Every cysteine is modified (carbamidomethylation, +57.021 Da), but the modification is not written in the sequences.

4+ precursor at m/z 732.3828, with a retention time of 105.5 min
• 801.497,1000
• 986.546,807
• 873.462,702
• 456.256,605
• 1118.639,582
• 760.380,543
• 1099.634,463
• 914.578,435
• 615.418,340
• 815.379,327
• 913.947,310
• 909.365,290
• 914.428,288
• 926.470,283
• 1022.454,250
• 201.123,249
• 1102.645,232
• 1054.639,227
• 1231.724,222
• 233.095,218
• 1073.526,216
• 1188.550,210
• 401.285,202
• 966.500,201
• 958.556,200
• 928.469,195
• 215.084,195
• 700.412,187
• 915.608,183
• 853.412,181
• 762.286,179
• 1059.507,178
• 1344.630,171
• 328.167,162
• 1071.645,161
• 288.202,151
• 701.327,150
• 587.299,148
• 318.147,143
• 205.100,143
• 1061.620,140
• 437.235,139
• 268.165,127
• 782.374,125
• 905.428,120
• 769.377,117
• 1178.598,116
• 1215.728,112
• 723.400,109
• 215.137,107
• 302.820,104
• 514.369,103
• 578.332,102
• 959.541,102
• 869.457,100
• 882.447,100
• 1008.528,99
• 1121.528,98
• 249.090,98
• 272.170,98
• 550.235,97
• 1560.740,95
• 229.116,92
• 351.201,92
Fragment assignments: 986.546 is b8, 873.462 is b7, 456.256 is y4, 760.380 is b6, 1099.634 is b9, 815.379 is y7, 914.428 is y17^2, 1188.550 is y10, 958.556 is a8, 928.469 is y8, 1059.507 is y9, 1344.630 is y12, 701.327 is y6, 587.299 is y5, 437.235 is b7^2, 268.165 is internal IPG, 905.428 is y17-H2O^2, 272.170 is y2
Putative peptide: RVPFMELIIPGITN[Deamidated]GVEMLNNMPSPR
Confidence: toss-up, 60%
Could also be: RVPFMELIIPGITNGVEMLNNMPSPR selected as M+1 - long shot, 35%
Either deamidation, or the instrument picked a heavier isotope.
From protein: Sulfotransferase 1 family member D1 (Sult1d1, Q3UZZ6) | Protein positions: 78-103

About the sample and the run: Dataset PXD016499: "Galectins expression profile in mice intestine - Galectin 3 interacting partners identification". The biological material was derived from Mus musculus. Conditions of this sample: strain: C57BL/6; material: jejunum enterocytes. Peptides were generated by digestion with trypsin. Fragmentation: HCD.